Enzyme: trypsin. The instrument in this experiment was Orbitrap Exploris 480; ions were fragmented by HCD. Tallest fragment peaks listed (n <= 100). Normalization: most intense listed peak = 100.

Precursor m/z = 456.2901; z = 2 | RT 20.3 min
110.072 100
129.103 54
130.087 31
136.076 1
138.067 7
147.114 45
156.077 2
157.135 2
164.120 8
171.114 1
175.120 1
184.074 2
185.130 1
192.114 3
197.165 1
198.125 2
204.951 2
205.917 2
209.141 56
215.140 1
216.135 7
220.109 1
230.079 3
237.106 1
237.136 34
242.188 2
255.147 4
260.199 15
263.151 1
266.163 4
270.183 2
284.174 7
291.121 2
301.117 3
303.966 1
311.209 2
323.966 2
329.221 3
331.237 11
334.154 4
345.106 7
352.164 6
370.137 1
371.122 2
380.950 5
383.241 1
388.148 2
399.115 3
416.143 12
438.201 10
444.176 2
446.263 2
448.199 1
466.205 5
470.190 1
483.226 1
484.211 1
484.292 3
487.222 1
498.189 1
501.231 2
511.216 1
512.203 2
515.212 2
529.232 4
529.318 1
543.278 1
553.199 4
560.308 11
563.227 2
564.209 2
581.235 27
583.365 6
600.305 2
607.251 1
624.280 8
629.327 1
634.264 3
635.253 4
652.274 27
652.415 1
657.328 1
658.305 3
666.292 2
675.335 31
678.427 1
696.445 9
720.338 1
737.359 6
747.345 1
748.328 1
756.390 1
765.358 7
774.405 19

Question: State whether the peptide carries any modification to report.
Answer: Negative.

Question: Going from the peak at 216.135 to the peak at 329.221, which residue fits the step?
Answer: The step is 113.086; leucine or isoleucine (L/I) has residue mass 113.084 and matches it.

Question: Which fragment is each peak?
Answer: immonium H 110.072, y1-H2O 129.103, y1-NH3 130.087, y1 147.114, b2-H2O 198.125, b2 216.135, y2-H2O 266.163, y2 284.174, b3-H2O 311.209, b3 329.221, y3 383.241, y4 484.292, y5 583.365, y6 696.445

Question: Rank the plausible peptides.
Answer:
1. SKLVTVHK: 0.98

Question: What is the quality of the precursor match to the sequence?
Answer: Compared with the calculated m/z (456.2873), the error amounts to +6.2 ppm.